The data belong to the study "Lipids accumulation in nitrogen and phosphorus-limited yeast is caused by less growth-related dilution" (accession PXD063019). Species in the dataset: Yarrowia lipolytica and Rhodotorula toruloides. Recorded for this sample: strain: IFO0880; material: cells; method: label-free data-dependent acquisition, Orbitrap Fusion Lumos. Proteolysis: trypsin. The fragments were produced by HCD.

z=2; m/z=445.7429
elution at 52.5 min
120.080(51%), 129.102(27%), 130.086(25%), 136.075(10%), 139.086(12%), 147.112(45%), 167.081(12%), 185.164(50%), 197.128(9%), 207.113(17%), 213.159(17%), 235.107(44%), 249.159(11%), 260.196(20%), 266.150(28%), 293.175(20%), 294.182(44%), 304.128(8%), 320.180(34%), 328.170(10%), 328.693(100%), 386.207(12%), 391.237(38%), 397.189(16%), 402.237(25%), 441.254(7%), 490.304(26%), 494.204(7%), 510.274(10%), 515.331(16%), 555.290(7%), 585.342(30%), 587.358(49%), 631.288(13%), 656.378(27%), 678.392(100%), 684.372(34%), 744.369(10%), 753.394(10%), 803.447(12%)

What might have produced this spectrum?
SFS(-18.01)PVMIK (confidence 90%)

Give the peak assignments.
{"328.69": "y6^2", "120.08": "F immonium", "587.36": "y5", "147.11": "y1", "235.11": "b2", "294.18": "y5^2", "391.24": "y3", "320.18": "y6-NH3^2", "266.15": "internal S(-18.01)PV", "129.10": "y1-H2O", "656.38": "y6", "490.30": "y4", "130.09": "y1-NH3", "260.20": "y2", "207.11": "a2", "397.19": "internal S(-18.01)PVM", "631.29": "b6", "167.08": "internal S(-18.01)P", "803.45": "y7", "139.09": "internal S(-18.01)P-CO", "328.17": "internal PVM", "744.37": "b7", "197.13": "internal PV", "304.13": "b3", "441.25": "internal PVMI"}

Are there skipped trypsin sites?
No, none.

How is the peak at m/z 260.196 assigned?
m/z 260.196 is labelled y2, which refers to the last 2 residues (IK), charge 1+.

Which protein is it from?
BY PROTMAP: gi|342320486|gb|EGU12426.1| C-1-tetrahydrofolate synthase [Rhodotorula glutinis ATCC 204091] (FGENESH: predicted gene_7.245, A0A0K3CE32, Rhodotorula toruloides), residues 556 to 563 (not unique: other genes encoding it, 2).